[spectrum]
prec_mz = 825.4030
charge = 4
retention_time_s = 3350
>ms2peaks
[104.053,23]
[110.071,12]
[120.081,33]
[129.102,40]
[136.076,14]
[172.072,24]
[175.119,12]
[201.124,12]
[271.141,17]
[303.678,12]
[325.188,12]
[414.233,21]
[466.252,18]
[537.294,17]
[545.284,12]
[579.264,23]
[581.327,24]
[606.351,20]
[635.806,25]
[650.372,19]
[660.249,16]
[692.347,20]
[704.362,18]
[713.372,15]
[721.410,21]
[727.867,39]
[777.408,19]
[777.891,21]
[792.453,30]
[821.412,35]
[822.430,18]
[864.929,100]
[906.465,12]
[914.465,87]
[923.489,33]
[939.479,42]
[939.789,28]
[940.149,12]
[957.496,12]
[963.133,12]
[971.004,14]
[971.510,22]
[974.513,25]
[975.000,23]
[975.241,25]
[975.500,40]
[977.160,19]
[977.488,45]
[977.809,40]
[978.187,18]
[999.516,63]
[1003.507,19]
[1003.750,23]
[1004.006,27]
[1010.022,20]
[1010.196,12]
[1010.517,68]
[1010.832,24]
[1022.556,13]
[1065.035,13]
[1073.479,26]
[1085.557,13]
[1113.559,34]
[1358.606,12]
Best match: DKVAPMAMNDPMGIVSSFMDAVAKADFRGAR
Confidence: 90%
Other candidates: none found
Formula: C141H228N40O43S4
Error: +1.9 ppm
Bonds covered: 14 of 30
Protein: OmpA/MotB domain protein (Amuc_0682, B2UPY4)
Position in protein: 187-217
Identified fragments:
y16++: 864.93
y17++: 914.47
y19++: 999.52
y15++: 821.41
y21++: 1113.56
imm(F): 120.08
b10: 1073.48
y9-NH3: 974.51
y11++: 581.33
imm(M): 104.05
y18++ M+1: 971.51
b4: 414.23
y14++: 777.89
y5: 606.35
y13++: 704.36
y10-NH3++: 537.29
internal PMAMND: 660.25
b7: 713.37
y18++: 971.00
y20++: 1065.04
b13: 1358.61
y5++: 303.68
b3-H2O: 325.19
y1: 175.12

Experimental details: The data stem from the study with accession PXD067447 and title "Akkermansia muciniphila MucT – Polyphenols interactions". The sample derives from Akkermansia muciniphila ATCC BAA-835. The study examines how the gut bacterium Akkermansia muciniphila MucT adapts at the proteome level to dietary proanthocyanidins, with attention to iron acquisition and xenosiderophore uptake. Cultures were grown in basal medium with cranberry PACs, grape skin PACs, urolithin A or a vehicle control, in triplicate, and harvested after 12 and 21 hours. Experimental condition: strain: MucT (ATCC BAA-835); material: cells; medium: basal medium; treatment: vehicle control; time: 21 h. Proteolysis: trypsin. Instrument and fragmentation method: Orbitrap Exploris 480, HCD.